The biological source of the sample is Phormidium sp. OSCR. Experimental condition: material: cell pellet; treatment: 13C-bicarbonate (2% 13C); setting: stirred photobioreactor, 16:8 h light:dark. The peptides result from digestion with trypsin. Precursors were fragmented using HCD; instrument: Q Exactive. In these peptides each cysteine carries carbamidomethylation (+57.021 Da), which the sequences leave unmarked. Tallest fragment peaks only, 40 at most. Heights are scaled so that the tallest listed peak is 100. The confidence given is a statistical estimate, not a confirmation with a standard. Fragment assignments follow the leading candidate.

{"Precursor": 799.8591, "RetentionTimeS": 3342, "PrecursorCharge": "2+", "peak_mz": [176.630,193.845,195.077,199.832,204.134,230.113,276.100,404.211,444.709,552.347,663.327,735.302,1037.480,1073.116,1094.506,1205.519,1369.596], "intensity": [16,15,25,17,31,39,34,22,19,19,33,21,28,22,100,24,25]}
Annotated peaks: y2 +GK (204.134) | y4 +AE (404.211) | y7 +AST (663.327) | y10 +PNY (1037.480) | y11 +G (1094.506) | y13 +M[Oxidation]Q (1369.596) | b2 +TQ (230.113) | internal QM[Oxidation] (276.100)
Interpretation: TQM[Oxidation]QGPNYASTAEGK
ID confidence: probable, 90%
Calculated mass: 1597.7042 Da
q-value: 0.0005